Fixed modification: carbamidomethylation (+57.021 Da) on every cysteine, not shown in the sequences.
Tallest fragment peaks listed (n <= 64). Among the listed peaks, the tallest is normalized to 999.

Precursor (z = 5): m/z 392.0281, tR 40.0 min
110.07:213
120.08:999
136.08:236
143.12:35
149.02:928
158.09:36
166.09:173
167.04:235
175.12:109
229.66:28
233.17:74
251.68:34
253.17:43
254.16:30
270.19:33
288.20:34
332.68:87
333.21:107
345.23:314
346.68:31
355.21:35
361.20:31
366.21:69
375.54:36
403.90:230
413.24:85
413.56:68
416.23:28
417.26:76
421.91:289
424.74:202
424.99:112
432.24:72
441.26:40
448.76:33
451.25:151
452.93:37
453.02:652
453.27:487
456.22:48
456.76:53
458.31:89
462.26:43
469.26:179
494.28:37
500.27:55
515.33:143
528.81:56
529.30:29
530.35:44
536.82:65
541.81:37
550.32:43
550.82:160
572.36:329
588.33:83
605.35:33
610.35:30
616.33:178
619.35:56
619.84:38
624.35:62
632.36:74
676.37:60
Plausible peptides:
  FIRIYPERATHGGLGLR (prob. 99%)
Molecular formula: C89H142N28O22; Calculated mass: 1955.0853 Da; Mass error: +9.6 ppm; Intensity explained: 40%; Bond coverage: 11 of 16; From protein: Neuropilin-1 (NRP1, O14786); Protein positions: 561-577; Taxon: Homo sapiens
Assignments: 110.07 imm(H), 120.08 imm(F), 136.08 imm(Y), 158.09 y1-17, 175.12 y1, 229.66 y4^2, 233.17 a2, 270.19 y2-18, 288.20 y2, 345.23 y3, 355.21 y7^2, 417.26 b3, 421.91 y12^3, 441.26 y9^2, 458.31 y4, 462.26 b11^3, 500.27 b13^3, 515.33 y5, 529.30 b8-18^2, 530.35 b4, 572.36 y6, 624.35 b10^2, 632.36 y12^2

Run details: Derived from Homo sapiens. Proteins were cut into peptides with trypsin. How were the ions fragmented? By HCD.